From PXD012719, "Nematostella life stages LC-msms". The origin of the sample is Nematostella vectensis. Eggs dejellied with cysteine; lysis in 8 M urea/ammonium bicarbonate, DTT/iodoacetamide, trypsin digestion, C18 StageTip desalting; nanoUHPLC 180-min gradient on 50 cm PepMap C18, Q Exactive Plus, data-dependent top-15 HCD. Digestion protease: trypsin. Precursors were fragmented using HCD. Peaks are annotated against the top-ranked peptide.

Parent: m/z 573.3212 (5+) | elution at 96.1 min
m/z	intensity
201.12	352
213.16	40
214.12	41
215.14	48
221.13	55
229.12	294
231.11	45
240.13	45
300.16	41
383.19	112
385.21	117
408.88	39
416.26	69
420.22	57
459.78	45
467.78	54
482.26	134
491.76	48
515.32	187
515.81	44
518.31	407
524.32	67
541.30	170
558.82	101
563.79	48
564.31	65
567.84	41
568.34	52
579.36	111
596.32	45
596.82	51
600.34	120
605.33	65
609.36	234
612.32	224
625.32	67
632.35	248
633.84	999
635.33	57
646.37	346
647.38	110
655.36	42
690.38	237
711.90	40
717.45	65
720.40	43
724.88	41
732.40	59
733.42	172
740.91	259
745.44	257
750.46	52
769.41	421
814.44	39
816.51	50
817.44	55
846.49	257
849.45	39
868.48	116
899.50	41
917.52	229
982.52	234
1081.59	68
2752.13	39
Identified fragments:
  518.31 y_4
  632.35 y_5
  769.41 y_6
  385.21 y_6++
  868.48 y_7
  982.52 y_8
  491.76 y_8++
  1081.59 y_9
  541.30 y_9++
  605.33 y_10++
  633.84 y_11++
  690.38 y_12++
  740.91 y_13++
  814.44 y_14++
  750.46 b_6
  467.78 b_8++
  524.32 b_9++
  567.84 b_10++
  625.32 y_11-NH3++
  732.40 y_13-NH3++
  917.52 b_8-NH3
  515.32 b_9-H2O++
  515.81 b_9-NH3++
  558.82 b_10-H2O++
  609.36 b_11-H2O++
  733.42 b_13-H2O++
  201.12 int SI
  214.12 int VN
  215.14 int TL
  568.34 b_10++ isotope
Top candidate: [Carbamyl]-TKLHVKPSISTFTLGQVNVHNPFVR
Reliability: 60%
Other possibilities: TKLHVK[Carbamyl]PSISTFTLGQVNVHNPFVR (prob. 25%)
The peaks do not settle the modification site.
Organism: Nematostella vectensis
Precursor neutral mass: 2861.570 Da